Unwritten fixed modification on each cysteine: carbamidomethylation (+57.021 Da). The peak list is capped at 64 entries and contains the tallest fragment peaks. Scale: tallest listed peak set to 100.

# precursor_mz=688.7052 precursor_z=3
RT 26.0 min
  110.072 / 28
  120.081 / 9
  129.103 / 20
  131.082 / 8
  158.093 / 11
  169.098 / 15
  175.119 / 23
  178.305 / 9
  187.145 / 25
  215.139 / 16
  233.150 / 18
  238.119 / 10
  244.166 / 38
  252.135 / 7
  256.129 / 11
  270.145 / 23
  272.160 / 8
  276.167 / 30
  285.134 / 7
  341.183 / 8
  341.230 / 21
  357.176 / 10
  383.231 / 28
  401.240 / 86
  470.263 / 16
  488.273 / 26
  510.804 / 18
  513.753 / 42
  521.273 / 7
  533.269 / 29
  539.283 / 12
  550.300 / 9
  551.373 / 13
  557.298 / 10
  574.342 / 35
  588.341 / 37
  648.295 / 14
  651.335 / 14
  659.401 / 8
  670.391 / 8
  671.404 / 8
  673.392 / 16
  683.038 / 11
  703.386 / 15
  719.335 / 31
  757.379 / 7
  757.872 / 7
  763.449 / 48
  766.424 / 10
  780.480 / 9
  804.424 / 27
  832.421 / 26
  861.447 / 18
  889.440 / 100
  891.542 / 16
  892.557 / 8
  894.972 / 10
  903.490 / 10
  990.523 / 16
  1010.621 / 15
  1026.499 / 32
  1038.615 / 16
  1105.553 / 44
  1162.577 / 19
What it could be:
1) ALRPLPDKFHGLADQETR | 99%
Monoisotopic mass: 2063.0912 Da
Bond coverage: 12 of 17
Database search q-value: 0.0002
Assignments: {"imm. H": 110.072, "imm. F": 120.081, "y1-NH3": 158.093, "y1": 175.119, "y2": 276.167, "int FH": 285.134, "int PDK": 341.183, "b3": 341.230, "int GLAD": 357.176, "b9-H2O++": 510.804, "y9++": 513.753, "y4": 533.269, "b5": 551.373, "b10++": 588.341, "y5": 648.295, "y11++": 651.335, "b12++": 673.392, "y6": 719.335, "y13++": 757.379, "b7": 763.449, "b14++": 766.424, "y7": 832.421, "y8": 889.440, "b8": 891.542, "b16++": 894.972, "a9": 1010.621, "y9": 1026.499, "b9": 1038.615}

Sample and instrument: Digestion enzyme: trypsin. Instrument used: Orbitrap Fusion Lumos. Fragmentation used: HCD.